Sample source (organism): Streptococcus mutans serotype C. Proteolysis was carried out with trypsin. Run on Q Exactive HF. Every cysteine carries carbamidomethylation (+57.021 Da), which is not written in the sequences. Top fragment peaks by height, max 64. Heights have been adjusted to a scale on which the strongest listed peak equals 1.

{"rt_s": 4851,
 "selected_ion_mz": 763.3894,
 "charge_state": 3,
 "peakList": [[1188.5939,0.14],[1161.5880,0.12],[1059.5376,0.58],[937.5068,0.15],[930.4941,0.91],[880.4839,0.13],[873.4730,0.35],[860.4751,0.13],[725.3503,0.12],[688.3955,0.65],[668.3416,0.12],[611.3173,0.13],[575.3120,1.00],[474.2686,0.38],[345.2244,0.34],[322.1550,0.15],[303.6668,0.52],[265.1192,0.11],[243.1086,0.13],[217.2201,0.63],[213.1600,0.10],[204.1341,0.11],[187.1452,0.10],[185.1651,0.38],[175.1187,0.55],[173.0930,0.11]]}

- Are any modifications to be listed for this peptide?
  No, none.

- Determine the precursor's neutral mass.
  The calculation (m/z − 1.00728) × 3 returns 2287.146 Da.

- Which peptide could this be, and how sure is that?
  LVGPPPGYVGYEEGGQLTEAVR 0.99

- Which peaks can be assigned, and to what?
  575.3120 (y5); 930.4941 (y9); 688.3955 (y6); 1059.5376 (y10); 175.1187 (y1); 185.1651 (a2); 474.2686 (y4); 873.4730 (y8); 345.2244 (y3); 937.5068 (b10); 1188.5939 (y11); 243.1086 (internal GGQ); 880.4839 (b9); 611.3173 (internal PPPGYV); 213.1600 (b2)

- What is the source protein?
  Chaperone protein ClpB (clpB, Q8DTC7), residues 644 to 665.